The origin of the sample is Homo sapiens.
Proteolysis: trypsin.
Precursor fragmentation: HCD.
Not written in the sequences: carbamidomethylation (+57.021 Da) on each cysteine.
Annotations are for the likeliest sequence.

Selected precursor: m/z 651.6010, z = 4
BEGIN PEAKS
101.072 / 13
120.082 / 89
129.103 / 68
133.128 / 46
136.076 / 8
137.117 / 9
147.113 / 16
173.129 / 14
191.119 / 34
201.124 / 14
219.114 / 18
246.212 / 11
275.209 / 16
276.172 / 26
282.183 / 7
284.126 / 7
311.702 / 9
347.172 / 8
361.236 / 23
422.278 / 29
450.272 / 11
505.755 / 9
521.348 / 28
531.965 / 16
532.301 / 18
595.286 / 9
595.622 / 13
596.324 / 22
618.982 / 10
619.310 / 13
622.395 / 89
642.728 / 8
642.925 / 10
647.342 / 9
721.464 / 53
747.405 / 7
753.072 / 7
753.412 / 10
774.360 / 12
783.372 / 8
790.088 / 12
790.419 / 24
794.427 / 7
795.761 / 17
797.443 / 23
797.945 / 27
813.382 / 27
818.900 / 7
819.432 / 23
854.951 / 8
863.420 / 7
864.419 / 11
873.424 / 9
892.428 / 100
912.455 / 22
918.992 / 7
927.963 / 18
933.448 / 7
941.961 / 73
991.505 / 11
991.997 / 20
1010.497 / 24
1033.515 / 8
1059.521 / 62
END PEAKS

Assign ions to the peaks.
y1 +K = 147.113; y2 +K = 275.209; y3 +F = 422.278; y4 +V = 521.348; y5 +T = 622.395; y5 2+ = 311.702; y6 +V = 721.464; y6 2+ = 361.236; y15 2+ = 797.443; y15 3+ = 531.965; y16 2+ +D = 854.951; y20 3+ = 753.072; y21 3+ +Q = 795.761; y22 3+ +A = 819.432; b2 +FA = 219.114; b3 +Q = 347.172; b8 = 1010.497; b8 2+ = 505.755; b16 2+ = 892.428; b16 3+ = 595.286; b17 2+ +V = 941.961; b18 2+ +V = 991.505; y1-H2O = 129.103; b17-NH3 2+ = 933.448; b19-NH3 2+ = 1033.515; a2 = 191.119; precursor-NH3 4+ = 647.342; int. VT-CO = 173.129; int. VT = 201.124; int. FK = 276.172; immonium Q = 101.072; immonium F = 120.082; immonium Y = 136.076; y15 3+ isotope = 532.301; b16 3+ isotope = 595.622; y20 3+ isotope = 753.412; y15 2+ isotope = 797.945

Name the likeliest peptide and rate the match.
#1 FAQEYKKDPDRGYGAGVVTVFKK: 0.99